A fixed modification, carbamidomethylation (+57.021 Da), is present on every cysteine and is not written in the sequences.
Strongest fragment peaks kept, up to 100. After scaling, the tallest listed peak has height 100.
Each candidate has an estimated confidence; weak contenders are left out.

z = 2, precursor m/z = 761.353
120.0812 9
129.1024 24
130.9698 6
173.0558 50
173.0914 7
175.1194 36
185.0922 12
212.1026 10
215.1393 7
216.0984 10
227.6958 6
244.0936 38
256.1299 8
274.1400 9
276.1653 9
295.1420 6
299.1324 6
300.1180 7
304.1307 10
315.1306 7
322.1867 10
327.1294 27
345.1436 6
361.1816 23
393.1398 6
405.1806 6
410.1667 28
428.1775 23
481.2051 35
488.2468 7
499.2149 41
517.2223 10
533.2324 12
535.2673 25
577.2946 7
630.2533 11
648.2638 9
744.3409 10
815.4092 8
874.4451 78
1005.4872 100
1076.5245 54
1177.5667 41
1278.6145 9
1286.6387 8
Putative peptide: DGATTAMLPEMQTR
How sure: 0.99
Alternatives: -
Chemical formula: C61H104N18O23S2
Matched intensity: 72%
Bonds covered: 9 of 13
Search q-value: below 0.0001
Neutral mass: 1520.691 Da
Ions assigned:
  173.06 b2
  173.09 AT internal
  175.12 y1
  216.10 a3
  244.09 b3
  256.13 ATT-H2O internal
  274.14 ATT internal
  276.17 y2
  304.13 TAM internal
  327.13 b4-H2O
  345.14 b4
  405.18 TTAM internal
  428.18 b5-H2O
  499.21 b6-H2O
  517.22 b6
  535.27 y4
  630.25 b7-H2O
  648.26 b7
  744.34 y6-NH3
  874.45 y7
  1005.49 y8
  1076.52 y9
  1177.57 y10
  1278.61 y11

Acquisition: Sample species: Paracoccus denitrificans PD1222. Conditions of this sample: strain: PD1222; material: cells; time: mid-exponential phase; extract: SDS lysate, tryptic peptides (SP3). Protein digestion was performed with trypsin. Run on Q Exactive.